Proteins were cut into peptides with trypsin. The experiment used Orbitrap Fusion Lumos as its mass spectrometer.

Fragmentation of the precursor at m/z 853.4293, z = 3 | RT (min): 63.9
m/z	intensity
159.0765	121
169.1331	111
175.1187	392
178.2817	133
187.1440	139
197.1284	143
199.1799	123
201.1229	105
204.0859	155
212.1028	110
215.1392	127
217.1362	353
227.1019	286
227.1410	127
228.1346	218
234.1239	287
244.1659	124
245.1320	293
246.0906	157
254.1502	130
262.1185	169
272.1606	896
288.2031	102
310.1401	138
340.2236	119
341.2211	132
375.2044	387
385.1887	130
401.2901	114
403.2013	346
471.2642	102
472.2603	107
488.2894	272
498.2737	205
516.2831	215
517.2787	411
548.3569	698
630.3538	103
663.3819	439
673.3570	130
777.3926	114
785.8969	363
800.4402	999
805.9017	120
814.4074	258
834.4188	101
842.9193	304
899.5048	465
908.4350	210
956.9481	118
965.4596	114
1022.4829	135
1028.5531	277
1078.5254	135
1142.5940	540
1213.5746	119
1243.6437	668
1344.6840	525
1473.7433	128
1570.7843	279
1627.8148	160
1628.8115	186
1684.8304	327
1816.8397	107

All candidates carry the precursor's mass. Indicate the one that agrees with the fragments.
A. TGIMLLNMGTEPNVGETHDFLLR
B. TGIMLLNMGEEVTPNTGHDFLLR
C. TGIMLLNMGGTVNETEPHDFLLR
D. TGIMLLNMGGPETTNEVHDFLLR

Pick D, TGIMLLNMGGPETTNEVHDFLLR.

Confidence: firm
Interpreted peaks: y1 at 175.1187; y2 at 288.2031; y3 at 401.2901; y4 at 548.3569; y5 at 663.3819; y6 at 800.4402; y7 at 899.5048; y8 at 1028.5531; y9 at 1142.5940; y10 at 1243.6437; y11 at 1344.6840; y12 at 1473.7433; y13 at 1570.7843; y13^2+ at 785.8969; y14 at 1627.8148; y14^2+ at 814.4074; y15 at 1684.8304; y15^2+ at 842.9193; y16^2+ at 908.4350; y17^2+ at 965.4596; b2 at 159.0765; b3 at 272.1606; b4 at 403.2013; b5 at 516.2831; y14-NH3^2+ at 805.9017; y17-NH3^2+ at 956.9481; b3-H2O at 254.1502; b4-H2O at 385.1887; b5-H2O at 498.2737; a3 at 244.1659; a4 at 375.2044; a5 at 488.2894; internal-GGP at 212.1028; internal-IM-CO at 217.1362; internal-PE at 227.1019; internal-LN at 228.1346; internal-IM at 245.1320; internal-NM at 246.0906; internal-LLN at 341.2211; internal-MLLN at 472.2603; y14 isotope at 1628.8115